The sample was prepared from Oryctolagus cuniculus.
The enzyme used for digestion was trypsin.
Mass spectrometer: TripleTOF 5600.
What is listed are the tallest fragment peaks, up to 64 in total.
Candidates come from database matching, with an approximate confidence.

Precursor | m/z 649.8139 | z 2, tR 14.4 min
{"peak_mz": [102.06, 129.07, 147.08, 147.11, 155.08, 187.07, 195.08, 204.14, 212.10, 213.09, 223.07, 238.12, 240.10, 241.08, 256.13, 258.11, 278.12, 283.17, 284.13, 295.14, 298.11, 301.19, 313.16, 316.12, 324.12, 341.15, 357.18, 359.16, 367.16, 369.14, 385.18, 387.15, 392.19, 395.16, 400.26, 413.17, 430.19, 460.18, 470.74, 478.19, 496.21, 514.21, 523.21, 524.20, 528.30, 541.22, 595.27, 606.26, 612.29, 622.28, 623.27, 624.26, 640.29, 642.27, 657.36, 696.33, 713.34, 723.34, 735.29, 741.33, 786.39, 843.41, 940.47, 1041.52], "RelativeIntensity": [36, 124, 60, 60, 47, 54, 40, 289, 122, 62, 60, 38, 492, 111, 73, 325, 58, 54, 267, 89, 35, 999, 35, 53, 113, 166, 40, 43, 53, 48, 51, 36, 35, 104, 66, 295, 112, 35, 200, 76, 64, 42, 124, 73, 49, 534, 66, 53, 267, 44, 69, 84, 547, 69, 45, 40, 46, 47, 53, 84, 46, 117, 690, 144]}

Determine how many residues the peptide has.
Peptide length = 12 residues.

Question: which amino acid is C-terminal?
The residue is lysine (K).

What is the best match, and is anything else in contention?
EQTPGEEQVPGK
Confidence: confident, 99%

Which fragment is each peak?
y1 = 147.11, y2 = 204.14, y3 = 301.19, y4 = 400.26, y6 = 657.36, y7 = 786.39, y8 = 843.41, y9 = 940.47, y9++ = 470.74, y10 = 1041.52, b2 = 258.11, b3 = 359.16, b6 = 642.27, y3-H2O = 283.17, b2-H2O = 240.10, b2-NH3 = 241.08, b3-H2O = 341.15, b5-NH3 = 496.21, b6-H2O = 624.26, int PG = 155.08, int GE = 187.07, int TPG-H2O = 238.12, int TPG = 256.13, int EQV = 357.18, int EEQ-H2O = 369.14, int EEQ = 387.15, int PGEE = 413.17, int PGEEQ = 541.22, int PGEEQV = 640.29

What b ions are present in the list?
b2, b3 and b6.

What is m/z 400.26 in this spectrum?
m/z 400.26 is due to y4, that is, the last 4 residues (VPGK), charge 1+.

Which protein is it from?
Semen coagulum protein (SVP200, A0A7M1IL81), residues 651 to 662 (not unique: other genes encoding it, 1).